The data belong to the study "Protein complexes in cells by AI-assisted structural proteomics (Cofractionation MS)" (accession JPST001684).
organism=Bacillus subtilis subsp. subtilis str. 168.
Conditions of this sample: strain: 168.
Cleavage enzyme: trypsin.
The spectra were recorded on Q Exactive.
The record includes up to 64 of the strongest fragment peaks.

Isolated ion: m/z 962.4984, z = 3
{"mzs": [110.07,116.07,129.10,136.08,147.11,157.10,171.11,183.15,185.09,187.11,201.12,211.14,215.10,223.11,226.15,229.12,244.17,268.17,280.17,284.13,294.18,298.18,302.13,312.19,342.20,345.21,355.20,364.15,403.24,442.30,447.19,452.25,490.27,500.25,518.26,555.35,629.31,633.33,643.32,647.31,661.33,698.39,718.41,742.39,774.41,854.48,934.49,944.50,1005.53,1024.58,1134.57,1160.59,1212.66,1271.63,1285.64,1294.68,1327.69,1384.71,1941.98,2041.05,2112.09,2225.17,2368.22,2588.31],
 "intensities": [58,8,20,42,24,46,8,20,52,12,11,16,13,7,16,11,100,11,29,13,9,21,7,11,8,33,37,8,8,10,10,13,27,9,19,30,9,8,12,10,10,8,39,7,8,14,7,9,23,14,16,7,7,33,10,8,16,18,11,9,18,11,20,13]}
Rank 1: SPLGYE(me)LAVTDIEVIHEATDYPITPK (prob. 90%)
Elemental formula: C132H205N29O43 | Calculated monoisotopic mass: 2884.4746 Da | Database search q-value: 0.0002 | Protein: Asparagine--tRNA ligase (asnS, P39772) | Species: Bacillus subtilis | Measured neutral mass: 2884.473 Da | Order not fixed by the main ion series: S1-P2, T10-D11, I12-E13, T19-D20, P22-I23
Matched peaks: 244.17 y2; 110.07 imm H; 185.09 b2; 157.10 a2; 136.08 imm Y; 718.41 y6; 355.20 b4; 1271.63 y11; 345.21 y3; 555.35 y5; 280.17 b3-H2O; 490.27 a5; 147.11 y1; 1005.53 y9; 298.18 b3; 2368.22 y21; 129.10 y1-H2O; 183.15 int PL-CO; 518.26 b5; 2112.09 y19; 1384.71 y12; 211.14 int PL; 226.15 y2-H2O; 1134.57 y10; 284.13 int EAT-H2O; 2588.31 y23; 643.32 b6-H2O; 268.17 int PLG; 201.12 int VT; 1941.98 y17; 312.19 int PIT; 229.12 int DI; 2225.17 y20; 1285.64 y23-H2O++; 661.33 b6; 944.50 b9; 2041.05 y18; 500.25 b5-H2O; 294.18 int PIT-H2O; 342.20 int IEV; 633.33 a6; 171.11 int LG; 364.15 int GYE(me); 774.41 b7; 1294.68 y23++; 742.39 y13++; 302.13 int EAT; 934.49 y8; 1160.59 b11